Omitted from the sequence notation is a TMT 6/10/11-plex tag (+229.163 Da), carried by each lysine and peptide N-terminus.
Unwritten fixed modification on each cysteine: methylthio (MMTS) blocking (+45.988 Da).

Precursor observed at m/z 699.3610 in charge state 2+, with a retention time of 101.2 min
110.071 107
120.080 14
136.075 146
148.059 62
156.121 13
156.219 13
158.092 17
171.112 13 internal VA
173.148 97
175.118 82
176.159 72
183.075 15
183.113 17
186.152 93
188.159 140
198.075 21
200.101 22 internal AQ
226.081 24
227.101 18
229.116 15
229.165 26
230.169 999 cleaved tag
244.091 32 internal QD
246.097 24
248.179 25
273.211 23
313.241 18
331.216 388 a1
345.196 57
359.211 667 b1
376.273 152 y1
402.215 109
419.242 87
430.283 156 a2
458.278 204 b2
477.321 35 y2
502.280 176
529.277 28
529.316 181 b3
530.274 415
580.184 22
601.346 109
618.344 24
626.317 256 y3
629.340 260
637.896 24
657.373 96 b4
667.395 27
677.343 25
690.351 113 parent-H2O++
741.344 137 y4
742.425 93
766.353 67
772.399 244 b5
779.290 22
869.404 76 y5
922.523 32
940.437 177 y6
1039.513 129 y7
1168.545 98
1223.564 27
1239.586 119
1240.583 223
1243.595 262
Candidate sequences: {"EVAQDCTK": "99%"}
Modified residues: only the fixed ones
Calculated monoisotopic mass: 1396.7096 Da
Matched intensity: 55%
Bonds covered: 7 of 7
Observed mass: 1396.707 Da

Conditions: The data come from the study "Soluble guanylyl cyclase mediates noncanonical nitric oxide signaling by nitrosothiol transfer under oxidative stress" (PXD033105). Species listed for the study: Mus musculus and Rattus norvegicus. Digested with trypsin. The instrument used was Q Exactive HF.